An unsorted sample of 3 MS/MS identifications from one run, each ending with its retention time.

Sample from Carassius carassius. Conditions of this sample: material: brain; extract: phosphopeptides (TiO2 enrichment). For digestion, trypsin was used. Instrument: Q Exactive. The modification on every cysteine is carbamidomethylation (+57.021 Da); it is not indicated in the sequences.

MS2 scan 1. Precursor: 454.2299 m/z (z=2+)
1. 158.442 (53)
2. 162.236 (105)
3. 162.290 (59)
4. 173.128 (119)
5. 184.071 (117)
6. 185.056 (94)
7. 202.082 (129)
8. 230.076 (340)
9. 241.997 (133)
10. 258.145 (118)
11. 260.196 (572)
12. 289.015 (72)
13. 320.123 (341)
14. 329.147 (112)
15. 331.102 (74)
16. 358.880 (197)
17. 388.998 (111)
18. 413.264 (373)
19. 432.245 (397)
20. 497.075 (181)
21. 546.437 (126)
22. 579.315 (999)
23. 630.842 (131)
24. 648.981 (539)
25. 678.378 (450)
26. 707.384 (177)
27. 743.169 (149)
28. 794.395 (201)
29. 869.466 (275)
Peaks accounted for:
260.196,y2
432.245,y4
579.315,y5
678.378,y6
230.076,b2
329.147,b3
202.082,a2
320.123,int. FGD
Proposed peptide: NDVFGDIK - 98%
RT: 54.5 min

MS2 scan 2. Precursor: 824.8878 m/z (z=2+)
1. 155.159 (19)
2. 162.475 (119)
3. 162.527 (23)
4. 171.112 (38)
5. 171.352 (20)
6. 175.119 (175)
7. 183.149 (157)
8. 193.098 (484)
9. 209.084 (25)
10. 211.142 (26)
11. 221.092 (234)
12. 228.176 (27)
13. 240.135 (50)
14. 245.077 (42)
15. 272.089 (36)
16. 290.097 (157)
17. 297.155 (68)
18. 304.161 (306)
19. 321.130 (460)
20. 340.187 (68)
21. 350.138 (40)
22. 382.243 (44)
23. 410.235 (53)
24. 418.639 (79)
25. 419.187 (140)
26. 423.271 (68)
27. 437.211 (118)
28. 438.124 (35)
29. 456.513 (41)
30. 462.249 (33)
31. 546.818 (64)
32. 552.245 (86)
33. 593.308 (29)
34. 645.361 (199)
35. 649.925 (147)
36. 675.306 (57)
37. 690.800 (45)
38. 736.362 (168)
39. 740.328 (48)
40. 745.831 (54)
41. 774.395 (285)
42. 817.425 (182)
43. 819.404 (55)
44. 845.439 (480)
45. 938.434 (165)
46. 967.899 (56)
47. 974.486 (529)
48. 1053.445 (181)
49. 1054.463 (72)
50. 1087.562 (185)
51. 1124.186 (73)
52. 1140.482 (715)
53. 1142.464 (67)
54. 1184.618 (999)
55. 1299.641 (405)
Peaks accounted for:
175.119,y1
304.161,y2
419.187,y3
645.361,y5
774.395,y6
845.439,y7
974.486,y8
1087.562,y9
1184.618,y10
1299.641,y11
221.092,b2
350.138,b3
675.306,b6
193.098,a2
183.149,int. PI-28
211.142,int. PI
245.077,int. ED
340.187,int. PIE
Proposed peptide: GYEDPIEAELIDER - 99%
RT: 109.1 min

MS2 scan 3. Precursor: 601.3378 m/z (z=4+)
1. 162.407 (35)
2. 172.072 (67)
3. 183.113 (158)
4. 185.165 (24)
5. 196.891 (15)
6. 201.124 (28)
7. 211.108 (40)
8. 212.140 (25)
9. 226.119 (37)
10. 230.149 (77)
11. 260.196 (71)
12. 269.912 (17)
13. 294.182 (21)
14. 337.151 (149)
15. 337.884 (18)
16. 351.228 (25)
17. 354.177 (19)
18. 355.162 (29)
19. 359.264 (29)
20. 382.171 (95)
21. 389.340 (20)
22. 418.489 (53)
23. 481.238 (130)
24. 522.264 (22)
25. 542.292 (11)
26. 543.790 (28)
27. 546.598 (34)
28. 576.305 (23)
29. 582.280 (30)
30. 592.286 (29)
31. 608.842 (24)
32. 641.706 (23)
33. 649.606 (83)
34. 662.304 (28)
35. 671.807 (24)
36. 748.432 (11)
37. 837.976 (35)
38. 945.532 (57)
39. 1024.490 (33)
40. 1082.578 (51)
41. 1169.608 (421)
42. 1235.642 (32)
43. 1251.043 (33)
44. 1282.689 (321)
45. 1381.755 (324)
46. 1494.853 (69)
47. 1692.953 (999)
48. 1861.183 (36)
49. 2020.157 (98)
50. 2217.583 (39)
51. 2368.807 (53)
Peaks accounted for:
260.196,y2
359.264,y3
351.228,y6(2+)
945.532,y8
1082.578,y9
1169.608,y10
1282.689,y11
1381.755,y12
1494.853,y13
1692.953,y15
211.108,b2
382.171,b4
481.238,b5
582.280,b6
576.305,y10-18(2+)
837.976,y15-18(2+)
608.842,b12-17(2+)
183.113,a2
354.177,a4
172.072,int. GN
201.124,int. VT
212.140,int. TK-18
230.149,int. TK
Proposed peptide: (-17.03)-QVGNVTKPTIVISHEDDKVVIK - 99%
RT: 76.4 min